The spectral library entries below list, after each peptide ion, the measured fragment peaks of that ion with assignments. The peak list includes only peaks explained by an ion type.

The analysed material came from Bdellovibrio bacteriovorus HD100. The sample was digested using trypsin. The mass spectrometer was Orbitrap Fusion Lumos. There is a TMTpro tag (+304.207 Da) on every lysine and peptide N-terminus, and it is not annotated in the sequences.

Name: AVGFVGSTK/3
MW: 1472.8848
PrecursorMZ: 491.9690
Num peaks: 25
120.08 36 immonium F
267.68 6 y2-H2O 2+
276.69 4 y2 2+
305.21 7 whole tag
311.20 2 y3-H2O 2+
339.71 5 y4-H2O 2+
348.26 6 a1
376.25 20 b1
447.33 3 a2
451.32 51 y1
475.32 17 b2
532.34 100 b3
534.36 5 y2-H2O
552.37 21 y2
639.40 12 y3
651.41 34 a4
678.41 14 y4-H2O
679.41 99 b4
696.42 36 y4
750.48 2 a5
777.48 1 y5-H2O
778.48 8 b5
795.49 2 y5
835.50 4 b6
904.52 2 b7-H2O
Chance of being right: 99%

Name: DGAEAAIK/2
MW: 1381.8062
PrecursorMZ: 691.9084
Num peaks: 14
305.21 19 whole tag
420.24 63 b1
451.32 82 y1
548.30 16 b3
564.41 29 y2
635.45 40 y3
677.35 43 b4
682.90 16 parent-H2O 2+
706.48 38 y4
748.38 43 b5
819.42 100 b6
906.56 15 y6
932.50 61 b7
963.59 36 y7
Chance of being right: 99%

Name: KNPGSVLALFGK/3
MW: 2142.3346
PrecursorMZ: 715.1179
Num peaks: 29
305.21 8 whole tag
369.26 7 b1 2+
426.28 20 b2 2+
451.32 16 y1
503.32 14 b4 2+
508.34 60 y2
546.84 70 b5 2+
587.36 12 b6-H2O 2+
596.37 79 b6 2+
652.91 84 b7 2+
655.41 64 y3
688.43 100 b8 2+
709.11 4 parent-H2O 3+
737.52 8 b1
744.97 24 b9 2+
768.49 35 y4
818.51 6 b10 2+
839.53 34 y5
851.56 12 b2
952.61 19 y6
1051.68 5 y7
1092.66 4 b5
1138.71 5 y8
1191.73 5 b6
1292.79 12 y10
1304.82 5 b7
1375.86 5 b8
1406.84 5 y11
1488.94 4 b9
Chance of being right: 99%

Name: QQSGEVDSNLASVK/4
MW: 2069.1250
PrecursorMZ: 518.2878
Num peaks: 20
274.10 6 internal SGE
305.21 24 whole tag
317.11 10 internal DSN
405.28 8 a1
430.19 6 internal DSNL
433.27 60 b1
451.32 100 y1
550.39 28 y2
561.33 34 b2
637.42 62 y3
648.36 16 b3
705.38 13 b4
708.46 23 y4
817.40 9 b5-NH3
834.43 43 b5
933.50 10 b6
1048.53 5 b7
1117.55 4 b8-H2O
1135.56 4 b8
1249.60 4 b9
Chance of being right: 99%

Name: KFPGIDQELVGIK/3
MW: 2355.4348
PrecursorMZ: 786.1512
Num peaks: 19
305.21 18 whole tag
369.26 9 b1 2+
442.79 27 b2 2+
451.32 84 y1
519.83 16 b4 2+
564.41 20 y2
576.38 20 b5 2+
621.42 100 y3
633.89 61 b6 2+
697.92 17 b7 2+
720.49 49 y4
737.51 16 b1
762.44 94 b8 2+
818.98 40 b9 2+
833.58 17 y5
884.58 16 b2
897.02 10 b11 2+
1090.68 8 y7
1205.71 6 y8
Chance of being right: 99%